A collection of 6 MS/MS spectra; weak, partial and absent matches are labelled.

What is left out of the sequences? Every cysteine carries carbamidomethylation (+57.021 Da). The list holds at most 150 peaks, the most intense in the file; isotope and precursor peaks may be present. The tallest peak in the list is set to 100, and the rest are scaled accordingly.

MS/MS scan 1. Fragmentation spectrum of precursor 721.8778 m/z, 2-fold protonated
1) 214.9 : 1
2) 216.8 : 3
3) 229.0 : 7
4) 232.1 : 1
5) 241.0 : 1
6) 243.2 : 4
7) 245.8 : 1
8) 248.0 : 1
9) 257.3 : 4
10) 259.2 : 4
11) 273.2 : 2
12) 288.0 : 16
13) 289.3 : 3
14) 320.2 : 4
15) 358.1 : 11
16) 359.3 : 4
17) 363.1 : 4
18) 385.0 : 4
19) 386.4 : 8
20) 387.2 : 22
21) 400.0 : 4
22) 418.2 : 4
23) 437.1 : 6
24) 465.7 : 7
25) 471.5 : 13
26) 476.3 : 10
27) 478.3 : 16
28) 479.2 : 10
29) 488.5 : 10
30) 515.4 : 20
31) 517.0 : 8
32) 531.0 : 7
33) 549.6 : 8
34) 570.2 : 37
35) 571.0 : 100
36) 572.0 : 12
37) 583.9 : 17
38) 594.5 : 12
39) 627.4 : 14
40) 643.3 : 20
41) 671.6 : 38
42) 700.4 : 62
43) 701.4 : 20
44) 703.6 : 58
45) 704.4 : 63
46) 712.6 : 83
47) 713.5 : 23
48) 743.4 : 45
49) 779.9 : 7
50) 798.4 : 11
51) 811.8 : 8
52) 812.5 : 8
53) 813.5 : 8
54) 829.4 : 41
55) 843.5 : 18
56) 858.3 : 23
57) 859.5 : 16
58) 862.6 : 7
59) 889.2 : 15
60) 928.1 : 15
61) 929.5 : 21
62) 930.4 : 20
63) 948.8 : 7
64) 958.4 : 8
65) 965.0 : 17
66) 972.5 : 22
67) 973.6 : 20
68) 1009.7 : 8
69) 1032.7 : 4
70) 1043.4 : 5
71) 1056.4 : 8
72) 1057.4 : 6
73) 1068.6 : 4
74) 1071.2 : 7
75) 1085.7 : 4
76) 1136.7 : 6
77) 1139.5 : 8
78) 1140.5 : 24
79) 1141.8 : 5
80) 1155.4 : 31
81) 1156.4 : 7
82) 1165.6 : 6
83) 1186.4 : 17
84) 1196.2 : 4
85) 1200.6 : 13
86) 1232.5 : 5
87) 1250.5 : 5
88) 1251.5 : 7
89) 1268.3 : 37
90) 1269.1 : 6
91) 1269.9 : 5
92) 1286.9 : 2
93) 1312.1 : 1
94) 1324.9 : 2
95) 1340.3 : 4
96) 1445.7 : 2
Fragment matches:
- 288.0: y2
- 387.2: y3
- 515.4: y4
- 643.3: y5
- 700.4: y6
- 829.4: y7
- 972.5: y8
- 1085.7: y9
- 1200.6: y10
- 243.2: b2
- 358.1: b3
- 743.4: b6
- 1056.4: b9
- 1155.4: b10
- 812.5: y7-NH3
- 1068.6: y9-NH3
- 712.6: p-H2O^2
- 359.3: b3 M+1
- 701.4: y6 M+1
- 1057.4: b9 M+1
- 1156.4: b10 M+1
Match: IEDLE[+14.0157]EGQQVIR (85%)

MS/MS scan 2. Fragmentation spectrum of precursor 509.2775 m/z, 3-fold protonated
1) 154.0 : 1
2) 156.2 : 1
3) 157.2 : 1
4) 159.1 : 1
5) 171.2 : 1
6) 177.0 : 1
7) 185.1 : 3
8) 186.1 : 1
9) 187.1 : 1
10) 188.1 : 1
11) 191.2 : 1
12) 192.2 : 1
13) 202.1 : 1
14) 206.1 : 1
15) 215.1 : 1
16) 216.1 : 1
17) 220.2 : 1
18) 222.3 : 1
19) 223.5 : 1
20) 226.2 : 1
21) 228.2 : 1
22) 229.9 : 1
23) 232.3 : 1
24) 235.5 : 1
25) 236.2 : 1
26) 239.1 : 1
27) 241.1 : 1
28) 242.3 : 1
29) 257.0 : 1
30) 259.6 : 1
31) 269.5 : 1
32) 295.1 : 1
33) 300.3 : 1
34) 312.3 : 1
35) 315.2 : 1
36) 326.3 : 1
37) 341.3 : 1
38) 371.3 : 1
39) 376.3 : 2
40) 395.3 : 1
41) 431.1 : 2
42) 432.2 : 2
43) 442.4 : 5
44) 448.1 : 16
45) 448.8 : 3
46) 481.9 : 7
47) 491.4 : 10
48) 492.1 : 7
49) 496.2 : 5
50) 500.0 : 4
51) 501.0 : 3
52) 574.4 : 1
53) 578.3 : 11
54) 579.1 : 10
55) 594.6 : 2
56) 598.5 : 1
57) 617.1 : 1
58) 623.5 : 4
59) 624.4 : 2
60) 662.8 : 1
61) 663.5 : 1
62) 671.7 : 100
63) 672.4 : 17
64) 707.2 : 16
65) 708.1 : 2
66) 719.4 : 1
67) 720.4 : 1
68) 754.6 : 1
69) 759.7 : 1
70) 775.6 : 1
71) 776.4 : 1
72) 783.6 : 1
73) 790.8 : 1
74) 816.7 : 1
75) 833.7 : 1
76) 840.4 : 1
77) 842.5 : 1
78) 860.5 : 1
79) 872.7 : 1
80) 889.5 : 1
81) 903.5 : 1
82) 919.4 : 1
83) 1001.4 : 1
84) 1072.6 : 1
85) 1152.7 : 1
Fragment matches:
- 623.5: y6
- 578.3: y10^2
- 671.7: y11^2
- 448.1: y11^3
- 707.2: y12^2
- 185.1: b2
- 492.1: b8-H2O^2
- 624.4: y6 M+1
Match: LAWFQQ[+0.9840]KPGQPPK (45%); alternatively LAWFQ[+0.9840]QKPGQPPK (45%); alternatively LAWFQQKPGQ[+0.9840]PPK (5%)
The fragments leave the site open.

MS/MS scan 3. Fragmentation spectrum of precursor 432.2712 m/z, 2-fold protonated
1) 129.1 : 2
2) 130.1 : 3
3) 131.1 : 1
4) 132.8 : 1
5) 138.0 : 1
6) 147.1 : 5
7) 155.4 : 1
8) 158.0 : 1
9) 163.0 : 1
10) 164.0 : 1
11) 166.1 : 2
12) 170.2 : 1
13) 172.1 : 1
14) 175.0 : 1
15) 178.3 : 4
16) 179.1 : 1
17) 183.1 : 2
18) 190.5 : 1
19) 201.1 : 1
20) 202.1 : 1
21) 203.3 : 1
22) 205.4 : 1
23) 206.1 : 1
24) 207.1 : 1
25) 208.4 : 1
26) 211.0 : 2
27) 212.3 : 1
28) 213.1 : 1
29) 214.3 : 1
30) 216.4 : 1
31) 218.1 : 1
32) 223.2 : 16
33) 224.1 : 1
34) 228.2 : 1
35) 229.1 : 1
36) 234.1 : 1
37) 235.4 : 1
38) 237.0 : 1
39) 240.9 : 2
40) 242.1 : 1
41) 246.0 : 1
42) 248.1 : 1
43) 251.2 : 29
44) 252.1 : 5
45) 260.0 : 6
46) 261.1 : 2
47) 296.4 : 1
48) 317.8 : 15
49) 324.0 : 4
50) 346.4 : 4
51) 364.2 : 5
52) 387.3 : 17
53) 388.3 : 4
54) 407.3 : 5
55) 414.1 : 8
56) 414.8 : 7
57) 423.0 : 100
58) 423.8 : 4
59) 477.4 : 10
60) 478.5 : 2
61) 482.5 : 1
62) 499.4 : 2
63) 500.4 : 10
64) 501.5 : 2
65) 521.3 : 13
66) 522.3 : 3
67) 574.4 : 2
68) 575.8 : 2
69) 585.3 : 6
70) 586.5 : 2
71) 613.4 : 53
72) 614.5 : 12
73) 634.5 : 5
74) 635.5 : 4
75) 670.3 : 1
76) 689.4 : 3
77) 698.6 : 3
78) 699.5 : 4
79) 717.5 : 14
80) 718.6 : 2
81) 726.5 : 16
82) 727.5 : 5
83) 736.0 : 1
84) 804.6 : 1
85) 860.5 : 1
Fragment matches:
- 147.1: y1
- 387.3: y3
- 500.4: y4
- 613.4: y5
- 726.5: y6
- 251.2: b2
- 364.2: b3
- 477.4: b4
- 717.5: b6
- 129.1: y1-H2O
- 130.1: y1-NH3
- 699.5: b6-H2O
- 223.2: a2
- 689.4: a6
- 423.0: p-H2O^2
- 388.3: y3 M+1
- 478.5: b4 M+1
- 501.5: y4 M+1
- 614.5: y5 M+1
- 718.6: b6 M+1
- 727.5: y6 M+1
Match: HLILPE[+14.0157]K (90%)

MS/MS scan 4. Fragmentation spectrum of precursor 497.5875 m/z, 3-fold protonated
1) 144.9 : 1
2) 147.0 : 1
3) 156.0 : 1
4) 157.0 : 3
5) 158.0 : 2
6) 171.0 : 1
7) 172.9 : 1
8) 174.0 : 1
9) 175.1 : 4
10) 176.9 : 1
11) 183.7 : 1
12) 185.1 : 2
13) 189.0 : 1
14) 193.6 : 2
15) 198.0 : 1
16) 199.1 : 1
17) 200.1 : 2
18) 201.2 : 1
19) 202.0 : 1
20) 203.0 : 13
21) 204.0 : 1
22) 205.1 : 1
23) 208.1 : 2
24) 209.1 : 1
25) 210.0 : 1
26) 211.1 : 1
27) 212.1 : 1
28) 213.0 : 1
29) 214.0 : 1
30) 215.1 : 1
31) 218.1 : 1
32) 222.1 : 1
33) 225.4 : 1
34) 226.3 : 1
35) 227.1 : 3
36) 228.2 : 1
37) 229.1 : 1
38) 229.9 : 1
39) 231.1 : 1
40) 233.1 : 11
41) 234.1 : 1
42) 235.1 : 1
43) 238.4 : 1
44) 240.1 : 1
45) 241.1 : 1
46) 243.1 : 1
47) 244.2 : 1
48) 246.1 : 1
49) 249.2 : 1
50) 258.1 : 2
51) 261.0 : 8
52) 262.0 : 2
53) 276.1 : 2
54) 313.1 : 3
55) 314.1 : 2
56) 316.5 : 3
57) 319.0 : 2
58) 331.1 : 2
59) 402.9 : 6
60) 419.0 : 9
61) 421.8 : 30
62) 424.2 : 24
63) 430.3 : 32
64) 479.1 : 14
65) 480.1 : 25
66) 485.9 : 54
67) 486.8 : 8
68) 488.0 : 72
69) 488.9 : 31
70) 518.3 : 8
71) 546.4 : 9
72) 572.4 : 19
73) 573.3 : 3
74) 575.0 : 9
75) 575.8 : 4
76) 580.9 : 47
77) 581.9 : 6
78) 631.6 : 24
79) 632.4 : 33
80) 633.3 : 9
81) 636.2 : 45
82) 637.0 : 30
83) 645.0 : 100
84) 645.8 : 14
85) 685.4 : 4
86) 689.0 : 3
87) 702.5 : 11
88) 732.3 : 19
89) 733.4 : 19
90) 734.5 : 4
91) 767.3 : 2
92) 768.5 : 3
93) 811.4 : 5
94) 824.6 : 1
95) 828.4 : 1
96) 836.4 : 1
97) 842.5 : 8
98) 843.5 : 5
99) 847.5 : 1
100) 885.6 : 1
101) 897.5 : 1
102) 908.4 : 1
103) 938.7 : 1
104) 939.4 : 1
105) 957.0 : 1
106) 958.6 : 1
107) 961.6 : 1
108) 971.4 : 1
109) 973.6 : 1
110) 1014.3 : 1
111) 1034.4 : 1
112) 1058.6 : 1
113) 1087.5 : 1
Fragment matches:
- 276.1: y2
- 518.3: y4
- 632.4: y5
- 842.5: y7
- 421.8: y7^2
- 485.9: y8^2
- 580.9: y9^2
- 645.0: y10^2
- 702.5: y11^2
- 203.0: b2
- 331.1: b3
- 430.3: b7^2
- 258.1: y2-H2O
- 185.1: b2-H2O
- 313.1: b3-H2O
- 175.1: a2
- 633.3: y5 M+1
- 843.5: y7 M+1
Match: SDQW[+3.9949]KPLNLEEK (90%)

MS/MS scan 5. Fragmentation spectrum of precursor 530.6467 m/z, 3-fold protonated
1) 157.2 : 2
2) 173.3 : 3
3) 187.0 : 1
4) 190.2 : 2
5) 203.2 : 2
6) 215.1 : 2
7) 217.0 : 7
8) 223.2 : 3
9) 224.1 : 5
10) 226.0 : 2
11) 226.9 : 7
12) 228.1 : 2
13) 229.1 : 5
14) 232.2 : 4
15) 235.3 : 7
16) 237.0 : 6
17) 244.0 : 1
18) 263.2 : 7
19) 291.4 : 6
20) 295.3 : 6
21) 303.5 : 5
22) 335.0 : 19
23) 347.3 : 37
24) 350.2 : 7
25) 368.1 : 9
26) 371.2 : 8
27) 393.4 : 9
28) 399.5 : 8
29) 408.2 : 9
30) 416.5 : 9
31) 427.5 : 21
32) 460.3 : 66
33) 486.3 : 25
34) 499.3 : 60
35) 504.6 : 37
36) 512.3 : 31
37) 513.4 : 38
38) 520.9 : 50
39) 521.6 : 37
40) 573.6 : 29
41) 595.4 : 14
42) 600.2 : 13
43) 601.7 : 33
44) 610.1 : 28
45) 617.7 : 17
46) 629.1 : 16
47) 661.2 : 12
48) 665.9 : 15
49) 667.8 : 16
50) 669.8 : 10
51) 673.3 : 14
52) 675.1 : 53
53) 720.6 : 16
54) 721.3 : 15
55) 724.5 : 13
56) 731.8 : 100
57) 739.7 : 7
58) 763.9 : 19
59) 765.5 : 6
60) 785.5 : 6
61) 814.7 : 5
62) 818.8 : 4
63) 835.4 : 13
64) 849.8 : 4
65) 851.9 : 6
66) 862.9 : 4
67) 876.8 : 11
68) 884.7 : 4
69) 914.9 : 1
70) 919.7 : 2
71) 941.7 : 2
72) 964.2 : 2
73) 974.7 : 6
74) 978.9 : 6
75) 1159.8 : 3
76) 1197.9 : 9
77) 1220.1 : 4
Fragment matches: no assignments
Match: unknown

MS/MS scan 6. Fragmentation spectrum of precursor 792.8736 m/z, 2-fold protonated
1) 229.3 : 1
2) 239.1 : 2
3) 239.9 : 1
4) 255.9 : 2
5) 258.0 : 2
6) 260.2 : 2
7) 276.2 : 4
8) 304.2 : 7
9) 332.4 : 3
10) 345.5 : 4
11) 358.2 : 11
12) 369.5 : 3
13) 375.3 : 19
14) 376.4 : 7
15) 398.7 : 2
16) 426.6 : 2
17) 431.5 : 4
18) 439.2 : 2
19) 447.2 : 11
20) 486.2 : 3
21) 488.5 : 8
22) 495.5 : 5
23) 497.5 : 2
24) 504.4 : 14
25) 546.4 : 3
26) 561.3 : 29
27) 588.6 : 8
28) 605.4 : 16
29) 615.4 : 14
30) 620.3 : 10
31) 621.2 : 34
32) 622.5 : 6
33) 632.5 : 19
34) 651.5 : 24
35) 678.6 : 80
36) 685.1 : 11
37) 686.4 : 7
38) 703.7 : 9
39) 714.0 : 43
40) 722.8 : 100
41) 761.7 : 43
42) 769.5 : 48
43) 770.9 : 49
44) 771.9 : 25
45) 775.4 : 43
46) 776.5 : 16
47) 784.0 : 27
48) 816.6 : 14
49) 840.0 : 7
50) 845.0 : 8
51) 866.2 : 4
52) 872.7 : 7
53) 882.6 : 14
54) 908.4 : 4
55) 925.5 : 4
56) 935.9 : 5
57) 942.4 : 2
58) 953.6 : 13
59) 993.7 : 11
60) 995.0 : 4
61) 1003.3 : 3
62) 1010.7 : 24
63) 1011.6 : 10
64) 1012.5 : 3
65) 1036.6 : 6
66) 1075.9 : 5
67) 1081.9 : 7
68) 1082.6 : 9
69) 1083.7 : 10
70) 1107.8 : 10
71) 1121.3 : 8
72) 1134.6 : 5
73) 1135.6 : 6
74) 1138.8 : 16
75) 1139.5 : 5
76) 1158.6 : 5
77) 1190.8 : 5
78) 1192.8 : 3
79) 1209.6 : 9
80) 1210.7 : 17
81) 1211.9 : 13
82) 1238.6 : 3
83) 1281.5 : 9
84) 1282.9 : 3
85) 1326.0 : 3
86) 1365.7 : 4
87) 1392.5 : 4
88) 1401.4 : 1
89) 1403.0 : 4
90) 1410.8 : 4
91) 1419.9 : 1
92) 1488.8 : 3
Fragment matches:
- 375.3: y3
- 504.4: y4
- 632.5: y5
- 769.5: y6
- 882.6: y7
- 1010.7: y8
- 1138.8: y9
- 1209.6: y10
- 605.4: y10^2
- 722.8: y12^2
- 229.3: b2
- 447.2: b4
- 816.6: b7
- 953.6: b8
- 1210.7: b10
- 1410.8: b12
- 615.4: y5-NH3
- 993.7: y8-NH3
- 686.4: b6-NH3
- 784.0: p-H2O^2
- 1011.6: y8 M+1
- 1211.9: b10 M+1
Match: [+26.0157]-DSFAQQLHQEAER (85%)

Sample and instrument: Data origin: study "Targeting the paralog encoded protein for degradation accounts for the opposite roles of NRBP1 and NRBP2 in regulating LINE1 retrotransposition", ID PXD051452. Organism: Homo sapiens. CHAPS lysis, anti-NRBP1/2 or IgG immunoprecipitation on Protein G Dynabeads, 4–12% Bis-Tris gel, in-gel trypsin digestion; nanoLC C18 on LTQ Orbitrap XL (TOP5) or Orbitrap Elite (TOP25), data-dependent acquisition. Enzyme: trypsin. Fragment masses are of low resolution, good to about 0.5 m/z.